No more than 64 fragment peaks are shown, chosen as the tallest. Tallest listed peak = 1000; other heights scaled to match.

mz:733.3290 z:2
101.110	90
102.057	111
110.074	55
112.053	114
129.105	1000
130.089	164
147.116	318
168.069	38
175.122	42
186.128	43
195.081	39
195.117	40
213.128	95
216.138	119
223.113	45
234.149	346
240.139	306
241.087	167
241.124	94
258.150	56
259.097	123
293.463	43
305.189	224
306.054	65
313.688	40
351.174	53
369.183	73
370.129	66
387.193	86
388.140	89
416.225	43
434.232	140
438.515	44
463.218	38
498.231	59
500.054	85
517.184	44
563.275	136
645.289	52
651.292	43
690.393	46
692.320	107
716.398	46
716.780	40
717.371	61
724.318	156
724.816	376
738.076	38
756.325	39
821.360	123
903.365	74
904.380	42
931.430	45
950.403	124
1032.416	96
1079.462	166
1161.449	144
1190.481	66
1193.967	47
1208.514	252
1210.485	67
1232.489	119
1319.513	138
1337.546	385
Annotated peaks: 724.318 (y(6)), 821.360 (y(7) +P), 950.403 (y(8) +E), 1079.462 (y(9) +E), 387.193 (b(3) +ERT), 645.289 (b(5) +EE), 1319.513 (b(11)), 369.183 (b(3)-H2O), 498.231 (b(4)-H2O), 258.150 (a(2)), 724.816 (precursor-NH3(2+))
Best match: ERTEEPM[Oxidation]ETEAK
Posterior probability: 0.90
PTMs: oxidation on M7 | Elemental formula: C58H96N16O26S | Precursor error: +2.2 ppm | Explained intensity: 18% | Bonds covered: 5 of 11 | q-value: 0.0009 | Source protein: Chromodomain-helicase-DNA-binding protein 4 (Chd4, Q6PDQ2) | Location: 1628-1639 | Species: Mus musculus

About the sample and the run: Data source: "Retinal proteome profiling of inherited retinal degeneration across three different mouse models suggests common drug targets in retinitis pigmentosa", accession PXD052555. Organism(s): Mus musculus. Experimental condition: material: retina; genotype: wild type; health: healthy; time: postnatal day 38; setting: dark rearing to postnatal day 28, then cyclic light rearing for 9 days; sex: female. Protease for the digest: trypsin. Mass spectrometer Q Exactive, fragmentation HCD.